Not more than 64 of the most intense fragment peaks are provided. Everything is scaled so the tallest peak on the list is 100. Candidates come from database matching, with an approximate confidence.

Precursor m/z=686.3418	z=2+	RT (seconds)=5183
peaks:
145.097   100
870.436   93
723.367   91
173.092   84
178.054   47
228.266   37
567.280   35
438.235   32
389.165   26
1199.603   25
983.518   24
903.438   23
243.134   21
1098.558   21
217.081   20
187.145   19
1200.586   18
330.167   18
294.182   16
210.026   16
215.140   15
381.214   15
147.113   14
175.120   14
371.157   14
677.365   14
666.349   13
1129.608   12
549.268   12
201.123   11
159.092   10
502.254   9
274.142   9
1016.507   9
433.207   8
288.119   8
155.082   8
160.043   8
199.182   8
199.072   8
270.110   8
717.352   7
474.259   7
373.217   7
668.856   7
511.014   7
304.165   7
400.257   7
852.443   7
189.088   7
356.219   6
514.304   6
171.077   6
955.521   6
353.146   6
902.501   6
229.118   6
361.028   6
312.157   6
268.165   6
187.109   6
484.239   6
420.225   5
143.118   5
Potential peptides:
- TATDLFGVEGSFK, confident, 99%
Modified residues: none
Mass error: -2.0 ppm
Bond coverage: 11 of 12
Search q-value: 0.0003
Observed mass: 1370.669 Da
Residues whose order the peaks leave open: T1-A2
Assigned peaks:
| m/z | ion |
|---|---|
| 145.10 | a2 |
| 147.11 | y1 |
| 155.08 | b2-H2O |
| 173.09 | b2 |
| 189.09 | int. TD-CO |
| 199.07 | int. TD-H2O |
| 201.12 | int. DL-CO |
| 217.08 | int. TD |
| 229.12 | int. DL |
| 270.11 | int. ATD-H2O |
| 274.14 | b3 |
| 288.12 | int. ATD |
| 294.18 | y2 |
| 304.17 | int. FGV |
| 312.16 | int. TDL-H2O |
| 330.17 | int. TDL |
| 371.16 | b4-H2O |
| 381.21 | y3 |
| 389.17 | b4 |
| 420.23 | y4-H2O |
| 433.21 | int. DLFG |
| 438.24 | y4 |
| 474.26 | a5 |
| 484.24 | b5-H2O |
| 502.25 | b5 |
| 549.27 | y5-H2O |
| 567.28 | y5 |
| 666.35 | y6 |
| 723.37 | y7 |
| 870.44 | y8 |
| 983.52 | y9 |
| 1098.56 | y10 |
| 1199.60 | y11 |
Likely also present: IELLWSQEPTR (2+, m/z 686.37): y1 175.12, b2 243.13, b3 356.22, y3 373.22, y6 717.35, y7 903.44, y9 1129.61

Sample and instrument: Material from Temnothorax nylanderi was analysed. The peptides result from digestion with trypsin. Fragment spectra were generated by HCD and measured on Q Exactive HF.